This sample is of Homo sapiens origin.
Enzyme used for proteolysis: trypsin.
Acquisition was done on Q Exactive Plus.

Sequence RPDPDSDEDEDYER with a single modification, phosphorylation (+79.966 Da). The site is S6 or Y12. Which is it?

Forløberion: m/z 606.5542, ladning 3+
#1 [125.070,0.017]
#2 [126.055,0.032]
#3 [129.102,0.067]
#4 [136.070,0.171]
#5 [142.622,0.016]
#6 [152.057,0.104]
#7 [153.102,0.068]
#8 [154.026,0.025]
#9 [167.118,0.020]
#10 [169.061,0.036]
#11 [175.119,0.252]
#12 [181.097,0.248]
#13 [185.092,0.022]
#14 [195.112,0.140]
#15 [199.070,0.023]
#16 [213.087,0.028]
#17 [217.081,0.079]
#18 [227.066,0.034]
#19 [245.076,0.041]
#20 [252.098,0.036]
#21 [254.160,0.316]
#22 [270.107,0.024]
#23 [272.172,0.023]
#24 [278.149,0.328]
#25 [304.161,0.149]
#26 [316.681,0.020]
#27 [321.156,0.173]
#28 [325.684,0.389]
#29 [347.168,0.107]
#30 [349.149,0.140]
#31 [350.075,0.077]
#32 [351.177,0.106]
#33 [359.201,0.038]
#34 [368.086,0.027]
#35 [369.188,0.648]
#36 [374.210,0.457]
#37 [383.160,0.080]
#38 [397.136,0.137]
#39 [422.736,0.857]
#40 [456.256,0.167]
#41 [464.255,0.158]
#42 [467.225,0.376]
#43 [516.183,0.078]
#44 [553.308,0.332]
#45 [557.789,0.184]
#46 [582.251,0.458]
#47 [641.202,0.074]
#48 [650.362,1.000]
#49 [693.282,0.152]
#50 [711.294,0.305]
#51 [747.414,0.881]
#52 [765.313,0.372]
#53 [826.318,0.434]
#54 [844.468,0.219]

What is seen for y3 at 467.225, y4 at 582.251 and y6 at 826.318 fits S6 and does not fit Y12. S6 is the modified position, so the peptide reads RPDPDS[+79.9663]DEDEDYER.

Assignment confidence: 0.99
Annotated peaks:
ion	m/z
y1	175.12
b2	254.16
y2	304.16
b3-H2O	351.18
b3	369.19
b7-H3PO4(2+)	383.16
y3	467.23
y4	582.25
y5-H2O	693.28
y5	711.29
b7-H3PO4	765.31
y6	826.32